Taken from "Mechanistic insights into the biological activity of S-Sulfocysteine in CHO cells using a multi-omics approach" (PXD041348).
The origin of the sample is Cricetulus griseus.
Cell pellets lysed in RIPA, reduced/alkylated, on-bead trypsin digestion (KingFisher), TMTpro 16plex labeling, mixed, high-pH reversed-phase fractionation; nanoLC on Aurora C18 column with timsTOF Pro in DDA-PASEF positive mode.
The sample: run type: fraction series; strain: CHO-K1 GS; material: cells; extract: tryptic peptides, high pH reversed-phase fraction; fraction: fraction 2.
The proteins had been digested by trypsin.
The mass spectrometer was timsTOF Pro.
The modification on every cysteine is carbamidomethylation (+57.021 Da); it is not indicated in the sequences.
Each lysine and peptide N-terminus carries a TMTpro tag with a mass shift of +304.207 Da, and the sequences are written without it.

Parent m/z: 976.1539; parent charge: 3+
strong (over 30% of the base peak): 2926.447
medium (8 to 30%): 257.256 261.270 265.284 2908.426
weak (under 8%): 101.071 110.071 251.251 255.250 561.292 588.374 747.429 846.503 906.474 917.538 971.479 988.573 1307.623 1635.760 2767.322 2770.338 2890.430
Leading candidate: SIQNVAASSEQEAADSQGCTHK (confidence 90%)
Modifications: only the fixed ones; Theoretical neutral mass: 2925.4384 Da; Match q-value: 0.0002
Labelled peaks: {"precursor": 2926.447, "b6": 917.538, "y7++": 561.292, "b5": 846.503, "y9": 1307.623, "imm. H": 110.071, "y5": 906.474, "y12": 1635.760, "imm. Q": 101.071, "b4": 747.429, "b7": 988.573, "y2": 588.374}